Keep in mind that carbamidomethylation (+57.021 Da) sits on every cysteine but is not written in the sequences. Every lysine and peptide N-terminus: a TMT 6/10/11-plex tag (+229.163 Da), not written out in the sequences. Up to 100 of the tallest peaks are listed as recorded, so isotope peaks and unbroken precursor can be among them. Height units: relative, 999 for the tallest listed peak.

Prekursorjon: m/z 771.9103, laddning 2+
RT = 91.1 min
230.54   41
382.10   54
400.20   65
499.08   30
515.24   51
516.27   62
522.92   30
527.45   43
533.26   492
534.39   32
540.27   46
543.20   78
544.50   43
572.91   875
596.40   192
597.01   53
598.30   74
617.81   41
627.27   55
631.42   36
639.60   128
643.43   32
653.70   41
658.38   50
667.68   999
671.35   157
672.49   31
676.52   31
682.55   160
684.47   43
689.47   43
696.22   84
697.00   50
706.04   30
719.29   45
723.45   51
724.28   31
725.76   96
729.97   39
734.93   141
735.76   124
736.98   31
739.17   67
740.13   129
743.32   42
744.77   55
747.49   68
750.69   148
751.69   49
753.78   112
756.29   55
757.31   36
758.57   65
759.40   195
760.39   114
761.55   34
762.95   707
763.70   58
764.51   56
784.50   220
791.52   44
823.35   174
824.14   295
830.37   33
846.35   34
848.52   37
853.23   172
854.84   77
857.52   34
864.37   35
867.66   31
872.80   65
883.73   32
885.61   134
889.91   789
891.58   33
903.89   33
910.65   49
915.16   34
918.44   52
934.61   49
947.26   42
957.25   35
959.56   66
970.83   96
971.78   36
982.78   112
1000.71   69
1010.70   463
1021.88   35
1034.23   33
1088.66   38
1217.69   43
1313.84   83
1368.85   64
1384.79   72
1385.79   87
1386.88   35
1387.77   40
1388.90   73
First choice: PSEQLPEPFNR (almost certain, 98%)
Formula: C66[13C]4H108N17[15N]O21
Calculated mass: 1541.8041 Da
Bonds covered: 4 of 10
Protein match: Vps51 (PAPYR_5388, A0ABQ8UI03)
Neutral mass: 1541.806 Da
Annotated peaks: 516.27 y4-17 | 533.26 y4 | 534.39 y4 13C | 643.43 a4 | 671.35 b4 | 672.49 b4 13C | 759.40 y6 | 760.39 y6 13C | 762.95 prec-18(2+) | 784.50 b5 | 1010.70 b7 | 1368.85 b10

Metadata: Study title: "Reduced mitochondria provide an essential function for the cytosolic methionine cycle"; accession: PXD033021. Taxon: Paratrimastix pyriformis. Sample details: material: cells; tmt channels: differential centrifugation subcellular fractions (LOPIT). The protease here was trypsin. For these measurements the instrument was Orbitrap Fusion and fragmentation was done by CID. Fragment masses are of low resolution, good to about 0.5 m/z.